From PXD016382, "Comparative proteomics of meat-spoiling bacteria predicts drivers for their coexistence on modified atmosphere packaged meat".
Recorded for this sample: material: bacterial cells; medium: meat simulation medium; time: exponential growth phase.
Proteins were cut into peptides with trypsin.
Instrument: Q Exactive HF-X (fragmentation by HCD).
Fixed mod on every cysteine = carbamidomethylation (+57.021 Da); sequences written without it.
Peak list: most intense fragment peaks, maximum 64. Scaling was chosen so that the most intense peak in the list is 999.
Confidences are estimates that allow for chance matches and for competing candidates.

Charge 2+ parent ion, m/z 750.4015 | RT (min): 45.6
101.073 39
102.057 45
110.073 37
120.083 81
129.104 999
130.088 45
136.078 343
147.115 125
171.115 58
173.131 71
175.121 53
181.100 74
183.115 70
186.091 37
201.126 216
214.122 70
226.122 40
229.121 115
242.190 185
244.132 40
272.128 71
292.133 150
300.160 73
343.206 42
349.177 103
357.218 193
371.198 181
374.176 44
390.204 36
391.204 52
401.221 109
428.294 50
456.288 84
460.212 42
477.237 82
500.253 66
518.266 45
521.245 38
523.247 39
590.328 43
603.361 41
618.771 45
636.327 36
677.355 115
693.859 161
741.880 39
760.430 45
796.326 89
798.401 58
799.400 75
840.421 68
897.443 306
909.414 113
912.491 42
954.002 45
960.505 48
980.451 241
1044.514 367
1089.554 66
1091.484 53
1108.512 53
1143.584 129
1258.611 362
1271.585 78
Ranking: {"LKDVFGYSLQSDK": "firm, 99%"}
Chemical formula: C68H106N16O22
Calculated monoisotopic mass: 1498.7668 Da
Explained intensity: 63%
Backbone bonds with an ion: 11 of 12
From protein: Mannose-6-phosphate isomerase (manA, A0AAW8R8Z0)
Residues: 21-33
Taxon: Carnobacterium divergens
Measured neutral mass: 1498.788 Da
Annotation:
101.073 39 imm Q
102.057 45 n/a
110.073 37 n/a
120.083 81 imm F
129.104 999 y1-H2O
130.088 45 y1-NH3
136.078 343 imm Y
147.115 125 y1
171.115 58 n/a
173.131 71 internal SL-CO
175.121 53 n/a
181.100 74 n/a
183.115 70 internal SL-H2O
186.091 37 n/a
201.126 216 internal SL
214.122 70 n/a
226.122 40 n/a
229.121 115 n/a
242.190 185 b2
244.132 40 y2-H2O
272.128 71 n/a
292.133 150 n/a
300.160 73 n/a
343.206 42 n/a
349.177 103 y3
357.218 193 b3
371.198 181 n/a
374.176 44 n/a
390.204 36 n/a
391.204 52 n/a
401.221 109 n/a
428.294 50 a4
456.288 84 b4
460.212 42 y4-NH3
477.237 82 y4
500.253 66 n/a
518.266 45 n/a
521.245 38 n/a
523.247 39 n/a
590.328 43 y5
603.361 41 b5
618.771 45 n/a
636.327 36 n/a
677.355 115 y6
693.859 161 y12(2+)
741.880 39 prec-NH3(2+)
760.430 45 n/a
796.326 89 n/a
798.401 58 n/a
799.400 75 n/a
840.421 68 y7
897.443 306 y8
909.414 113 n/a
912.491 42 n/a
954.002 45 n/a
960.505 48 n/a
980.451 241 n/a
1044.514 367 y9
1089.554 66 n/a
1091.484 53 n/a
1108.512 53 n/a
1143.584 129 y10
1258.611 362 y11
1271.585 78 n/a